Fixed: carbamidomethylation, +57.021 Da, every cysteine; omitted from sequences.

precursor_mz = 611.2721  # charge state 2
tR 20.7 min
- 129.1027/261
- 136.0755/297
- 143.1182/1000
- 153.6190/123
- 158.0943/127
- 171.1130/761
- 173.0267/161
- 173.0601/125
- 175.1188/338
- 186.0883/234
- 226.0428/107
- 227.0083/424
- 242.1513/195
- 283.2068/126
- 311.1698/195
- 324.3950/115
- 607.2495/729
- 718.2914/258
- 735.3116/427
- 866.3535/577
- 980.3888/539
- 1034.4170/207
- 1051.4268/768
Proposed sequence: AVANMQGEMDR, 99%
Modified residues: none
Chemical formula: C47H80N16O18S2
Cleavages seen: 6 of 10
Protein: Zinc finger MYND domain-containing protein 11 (ZMYND11, Q15326)
Residues: 516-526
Neutral mass: 1220.530 Da
Residues whose order the peaks leave open: A1-V2, G7-D10
Explained peaks: {"y(1)+ +R": 175.1188, "y(5)+": 607.2495, "y(6)+ +Q": 735.3116, "y(7)+ +M": 866.3535, "y(8)+ +N": 980.3888, "y(9)+ +A": 1051.4268, "b(2)+ +AV": 171.1130, "b(3)+ +A": 242.1513, "y(1)-NH3+": 158.0943, "y(6)-NH3+": 718.2914, "y(9)-NH3+": 1034.4170, "a(2)+": 143.1182, "AN internal": 186.0883}

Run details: The sample under study is from Homo sapiens. Protease used: trypsin. Spectra were recorded on Orbitrap Exploris 480 using HCD fragmentation.